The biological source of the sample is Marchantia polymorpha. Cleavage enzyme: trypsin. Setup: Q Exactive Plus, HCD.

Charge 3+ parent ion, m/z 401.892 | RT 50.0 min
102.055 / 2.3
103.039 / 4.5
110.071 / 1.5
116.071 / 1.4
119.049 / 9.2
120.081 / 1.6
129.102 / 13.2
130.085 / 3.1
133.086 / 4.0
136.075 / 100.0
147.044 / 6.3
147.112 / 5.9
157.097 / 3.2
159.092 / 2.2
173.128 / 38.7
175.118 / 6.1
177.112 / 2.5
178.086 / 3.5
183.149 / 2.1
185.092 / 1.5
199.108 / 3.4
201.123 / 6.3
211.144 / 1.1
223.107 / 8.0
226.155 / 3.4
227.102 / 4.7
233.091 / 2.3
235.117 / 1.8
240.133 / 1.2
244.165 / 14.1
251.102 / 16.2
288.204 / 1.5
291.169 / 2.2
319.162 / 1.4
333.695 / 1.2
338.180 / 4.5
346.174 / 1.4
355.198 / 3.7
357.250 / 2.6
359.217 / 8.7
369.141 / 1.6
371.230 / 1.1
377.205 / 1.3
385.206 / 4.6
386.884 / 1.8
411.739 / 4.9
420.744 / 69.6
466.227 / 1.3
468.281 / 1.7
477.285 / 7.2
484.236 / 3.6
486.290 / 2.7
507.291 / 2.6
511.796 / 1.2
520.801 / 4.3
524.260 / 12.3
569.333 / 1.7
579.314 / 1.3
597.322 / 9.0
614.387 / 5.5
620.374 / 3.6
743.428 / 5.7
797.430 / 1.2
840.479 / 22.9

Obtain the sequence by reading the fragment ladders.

Precursor (3+) at m/z 401.892: neutral mass 1202.654 Da.

y-ion series, C-terminus onward, starting at 19.018 (water plus a proton):
y1 147.112: +128.094 = K
y2 244.165: +97.053 = P
y3 357.250: +113.085 = L/I
y4 486.290: +129.040 = E
y5 614.387: +128.097 = K
y6 743.428: +129.041 = E
y7 840.479: +97.051 = P
The last y ion falls 363.18 short of MH+, which corresponds to an unresolved gap

Combined: [363.18]PEKELPK. These steps give only the mass of each gap. Mass does not tell L from I, so L stands for either.

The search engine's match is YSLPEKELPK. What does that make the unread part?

Gap 363.18 -> YSL (363.179)
Its calculated mass is 1202.655 Da, and the precursor gives 1202.654.

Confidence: confident, 99%
Annotation: 102.06 is Imm-E, 129.10 is y1-H2O+, 130.09 is y1-NH3+, 136.08 is Imm-Y, 147.11 is y1+, 173.13 is int(SL-CO), 183.15 is int(LP-CO), 199.11 is int(PE-CO), 201.12 is int(SL), 211.14 is int(LP), 223.11 is a2+, 226.16 is y2-H2O+, 227.10 is int(PE), 233.09 is b2-H2O+, 244.17 is y2+, 251.10 is b2+, 346.17 is b3-H2O+, 355.20 is int(PEK), 357.25 is y3+, 371.23 is int(KEL), 411.74 is y7-H2O++, 420.74 is y7++, 468.28 is y4-H2O+, 477.29 is y8++, 484.24 is int(PEKE), 486.29 is y4+, 511.80 is y9-H2O++, 520.80 is y9++, 597.32 is int(PEKEL), 614.39 is y5+, 743.43 is y6+, 840.48 is y7+